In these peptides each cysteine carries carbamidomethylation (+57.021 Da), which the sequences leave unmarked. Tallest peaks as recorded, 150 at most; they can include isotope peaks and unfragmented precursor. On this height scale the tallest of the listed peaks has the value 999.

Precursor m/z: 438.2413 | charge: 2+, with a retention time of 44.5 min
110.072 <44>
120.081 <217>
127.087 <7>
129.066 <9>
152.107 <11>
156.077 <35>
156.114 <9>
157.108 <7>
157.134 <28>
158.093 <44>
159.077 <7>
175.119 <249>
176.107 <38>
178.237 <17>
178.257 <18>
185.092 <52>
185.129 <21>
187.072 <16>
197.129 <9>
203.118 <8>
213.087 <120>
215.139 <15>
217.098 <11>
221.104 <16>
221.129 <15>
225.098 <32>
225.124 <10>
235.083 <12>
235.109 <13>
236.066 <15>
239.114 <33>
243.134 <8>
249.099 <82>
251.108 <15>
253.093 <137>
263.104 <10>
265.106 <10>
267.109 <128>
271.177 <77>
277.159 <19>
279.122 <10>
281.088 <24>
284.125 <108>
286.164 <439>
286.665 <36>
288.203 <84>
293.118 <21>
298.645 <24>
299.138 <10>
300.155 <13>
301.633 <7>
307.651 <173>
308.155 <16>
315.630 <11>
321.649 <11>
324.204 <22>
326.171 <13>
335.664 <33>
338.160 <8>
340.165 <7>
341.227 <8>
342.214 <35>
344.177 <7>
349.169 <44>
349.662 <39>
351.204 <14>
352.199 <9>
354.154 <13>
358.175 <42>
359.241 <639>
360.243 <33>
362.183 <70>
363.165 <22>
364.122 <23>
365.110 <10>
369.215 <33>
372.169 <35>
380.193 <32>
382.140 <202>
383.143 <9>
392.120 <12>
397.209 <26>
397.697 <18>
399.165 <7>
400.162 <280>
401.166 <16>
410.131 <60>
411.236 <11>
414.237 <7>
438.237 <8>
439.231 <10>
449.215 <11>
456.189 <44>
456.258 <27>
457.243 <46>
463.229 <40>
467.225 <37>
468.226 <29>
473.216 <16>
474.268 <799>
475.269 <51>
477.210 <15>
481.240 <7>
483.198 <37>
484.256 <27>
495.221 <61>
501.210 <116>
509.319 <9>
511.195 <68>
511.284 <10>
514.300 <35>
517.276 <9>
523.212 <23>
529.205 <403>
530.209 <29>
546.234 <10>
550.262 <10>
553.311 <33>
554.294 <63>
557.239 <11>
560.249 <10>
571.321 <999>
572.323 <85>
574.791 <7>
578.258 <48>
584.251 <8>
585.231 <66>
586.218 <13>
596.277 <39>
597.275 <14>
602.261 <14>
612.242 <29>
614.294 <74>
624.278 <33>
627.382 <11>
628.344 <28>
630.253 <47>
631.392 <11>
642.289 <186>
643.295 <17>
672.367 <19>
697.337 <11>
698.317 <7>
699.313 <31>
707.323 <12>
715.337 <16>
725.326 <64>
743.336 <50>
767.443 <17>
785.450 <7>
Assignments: 175.119: y1, 288.203: y2, 514.300: y4, 627.382: y5, 249.099: b2, 362.183: b3, 157.108: y1-H2O, 158.093: y1-NH3, 271.177: y2-NH3, 221.104: a2, 110.072: imm H
Assignment: [-17.0265]-QHLPELR
Posterior probability: 0.90
Modifications: cyclisation to pyroglutamate on the N-terminus
Molecular formula: C39H62N12O11
Precursor error: +2.2 ppm
Cleavages seen: 4 of 6
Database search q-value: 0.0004
Apparently also in the isolation window: FDHELTPDALR, charge 3, m/z 438.55; its peaks: 263.104: b2, 359.241: y3, 400.162: b3, 474.268: y4, 529.205: b4, 571.321: y5, 642.289: b5, 672.367: y6, 743.336: b6, 785.450: y7

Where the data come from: This one is from Moorella thermoacetica ATCC 39073. The protease used was trypsin. Fragment spectra were generated by HCD and measured on Orbitrap Fusion Lumos.